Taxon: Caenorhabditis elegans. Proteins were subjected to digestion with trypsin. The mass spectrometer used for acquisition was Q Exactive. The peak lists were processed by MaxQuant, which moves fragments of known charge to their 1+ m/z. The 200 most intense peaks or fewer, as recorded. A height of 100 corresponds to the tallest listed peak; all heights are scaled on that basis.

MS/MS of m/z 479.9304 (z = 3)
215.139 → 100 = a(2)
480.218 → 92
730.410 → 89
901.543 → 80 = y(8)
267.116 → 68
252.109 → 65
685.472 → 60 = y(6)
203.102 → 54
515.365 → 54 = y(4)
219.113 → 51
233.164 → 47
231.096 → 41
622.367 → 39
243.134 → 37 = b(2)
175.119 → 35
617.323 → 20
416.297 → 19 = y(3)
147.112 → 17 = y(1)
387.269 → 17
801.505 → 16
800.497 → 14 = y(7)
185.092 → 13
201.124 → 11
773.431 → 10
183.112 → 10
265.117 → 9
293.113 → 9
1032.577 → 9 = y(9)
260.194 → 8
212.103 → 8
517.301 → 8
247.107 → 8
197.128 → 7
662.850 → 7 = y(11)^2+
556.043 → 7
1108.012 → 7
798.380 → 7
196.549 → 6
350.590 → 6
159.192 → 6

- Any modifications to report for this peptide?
  No.

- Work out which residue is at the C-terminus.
  Lysine (K)

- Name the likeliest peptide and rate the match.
  IEYMTDGIVLRK
Match confidence: 99%

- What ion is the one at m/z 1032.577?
  Ion: y(9). m/z: 1032.577. Corresponds to the last 9 residues (MTDGIVLRK), charge 1+.

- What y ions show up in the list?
  y1, y3, y4, y6, y7, y8, y9 and y11.

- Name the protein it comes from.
  RNA helicase (let-355, O01598), residues 254 to 265.

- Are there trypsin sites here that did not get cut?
  The enzyme failed to cut after R11, giving a count of 1.